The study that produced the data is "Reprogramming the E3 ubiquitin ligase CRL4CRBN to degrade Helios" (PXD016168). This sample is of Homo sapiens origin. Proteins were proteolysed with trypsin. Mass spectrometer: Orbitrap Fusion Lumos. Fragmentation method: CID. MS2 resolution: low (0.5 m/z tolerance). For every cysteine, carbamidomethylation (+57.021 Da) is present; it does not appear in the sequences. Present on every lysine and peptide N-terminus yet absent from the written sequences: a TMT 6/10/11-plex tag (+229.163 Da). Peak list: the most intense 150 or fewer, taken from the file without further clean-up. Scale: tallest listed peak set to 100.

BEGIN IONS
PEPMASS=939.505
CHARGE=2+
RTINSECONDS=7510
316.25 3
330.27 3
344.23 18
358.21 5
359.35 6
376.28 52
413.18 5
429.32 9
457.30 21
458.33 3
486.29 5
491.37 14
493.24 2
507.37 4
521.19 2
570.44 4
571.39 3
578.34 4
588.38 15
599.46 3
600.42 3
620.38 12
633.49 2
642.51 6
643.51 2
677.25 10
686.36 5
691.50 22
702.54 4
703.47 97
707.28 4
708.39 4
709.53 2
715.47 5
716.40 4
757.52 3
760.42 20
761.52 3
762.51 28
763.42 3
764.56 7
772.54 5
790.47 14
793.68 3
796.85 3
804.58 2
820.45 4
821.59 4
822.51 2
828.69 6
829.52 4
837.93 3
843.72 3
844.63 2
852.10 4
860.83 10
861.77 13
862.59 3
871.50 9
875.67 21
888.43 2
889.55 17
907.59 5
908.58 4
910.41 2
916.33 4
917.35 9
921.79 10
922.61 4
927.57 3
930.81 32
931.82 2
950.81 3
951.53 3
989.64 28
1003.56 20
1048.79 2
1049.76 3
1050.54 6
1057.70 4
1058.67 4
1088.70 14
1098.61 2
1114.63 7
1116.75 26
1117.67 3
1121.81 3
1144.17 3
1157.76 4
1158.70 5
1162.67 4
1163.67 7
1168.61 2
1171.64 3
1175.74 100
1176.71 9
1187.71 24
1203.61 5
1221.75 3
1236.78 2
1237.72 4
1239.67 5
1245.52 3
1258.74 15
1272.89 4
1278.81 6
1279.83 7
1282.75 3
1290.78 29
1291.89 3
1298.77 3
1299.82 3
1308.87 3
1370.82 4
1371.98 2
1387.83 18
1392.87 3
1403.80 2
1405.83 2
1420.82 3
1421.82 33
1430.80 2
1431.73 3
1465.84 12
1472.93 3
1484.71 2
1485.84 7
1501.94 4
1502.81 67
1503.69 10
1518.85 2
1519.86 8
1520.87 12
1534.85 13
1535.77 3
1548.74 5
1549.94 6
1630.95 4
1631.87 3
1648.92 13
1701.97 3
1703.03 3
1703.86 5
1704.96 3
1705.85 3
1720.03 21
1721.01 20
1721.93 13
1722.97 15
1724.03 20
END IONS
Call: NIMDSVNLAAEDK
Match probability: 99%
Modified residues: only the fixed ones
Molecular formula: C74[13C]8H138N18[15N]2O27S
From protein: Mitofusin-1 (MFN1, Q8IWA4)
Residues: 353-365
Organism: Homo sapiens
Observed mass: 1876.995 Da
Order taken from the database: none
Fragment assignments:
a1	316.25
b1	344.23
y1-NH3	359.35
y1	376.28
a2 or y6-H2O 2+	429.32
b2	457.30
b2 isotope	458.33
y2	491.37
b3-H2O	570.44
b3	588.38
y3	620.38
b4-NH3	686.36
y4	691.50
b4	703.47
y5	762.51
y5 isotope	763.42
b5-H2O	772.54
b5	790.47
b6-H2O	871.50
y6	875.67
b6	889.55
precursor-H2O 2+	930.81
y7	989.64
b7	1003.56
y8	1088.70
b8-H2O	1098.61
b8	1116.75
b8 isotope	1117.67
y9-H2O	1157.76
y9-NH3	1158.70
y9	1175.74
y9 isotope	1176.71
b9	1187.71
b10	1258.74
y10	1290.78
y10 isotope	1291.89
b11-NH3	1370.82
b11-NH3 isotope	1371.98
b11	1387.83
y11-H2O	1403.80
y11	1421.82
b12-H2O	1484.71
b12-NH3	1485.84
b12	1502.81
b12 isotope	1503.69
y12	1534.85
y12 isotope	1535.77